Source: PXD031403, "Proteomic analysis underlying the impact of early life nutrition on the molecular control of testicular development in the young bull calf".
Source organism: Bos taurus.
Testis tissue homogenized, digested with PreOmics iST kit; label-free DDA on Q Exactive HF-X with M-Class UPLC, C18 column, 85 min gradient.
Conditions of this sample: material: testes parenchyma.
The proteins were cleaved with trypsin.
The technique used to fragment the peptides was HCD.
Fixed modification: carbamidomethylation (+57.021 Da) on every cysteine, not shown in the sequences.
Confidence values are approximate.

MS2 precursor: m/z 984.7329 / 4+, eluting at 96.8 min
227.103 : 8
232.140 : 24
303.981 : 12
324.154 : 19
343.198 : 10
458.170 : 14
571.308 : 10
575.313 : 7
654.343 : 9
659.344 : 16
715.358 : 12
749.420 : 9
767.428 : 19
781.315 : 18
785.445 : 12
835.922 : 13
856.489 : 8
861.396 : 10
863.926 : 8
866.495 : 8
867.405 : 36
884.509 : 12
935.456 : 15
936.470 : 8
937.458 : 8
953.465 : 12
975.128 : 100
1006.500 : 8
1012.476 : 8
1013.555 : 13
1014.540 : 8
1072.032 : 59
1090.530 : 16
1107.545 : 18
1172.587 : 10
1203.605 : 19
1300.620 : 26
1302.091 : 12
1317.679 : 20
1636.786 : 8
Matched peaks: {"y2": 232.140, "y9": 953.465, "y10": 1090.530, "y11": 1203.605, "y16²⁺": 863.926, "y17²⁺": 937.458, "y20²⁺": 1072.032, "y24²⁺": 1300.620, "y24³⁺": 867.405, "y27³⁺": 975.128, "b3": 343.198, "b5": 571.308, "b7": 785.445, "b8": 884.509, "b9": 1013.555, "y9-H2O": 935.456, "b6-H2O": 654.343, "b7-H2O": 767.428, "b8-H2O": 866.495, "b30-H2O²⁺": 1636.786, "EP internal": 227.103, "EPP internal": 324.154, "EPCA internal": 458.170}
Top candidate: TLQVETLVEPPEPCAEPATFGDTLHIHYSGSLVDGR (probable)
Elemental formula: C173H267N45O58S; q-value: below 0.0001; From protein: Peptidyl-prolyl cis-trans isomerase FKBP11 (FKBP11, Q2YDL5); Location: 39-74; Measured neutral mass: 3934.902 Da; Stretches of unproven order: T1-Q3, V4-E5, T6-L7, P10-E12, P13-E16, P17-T19, G21-H25, Y28-D34, G35-R36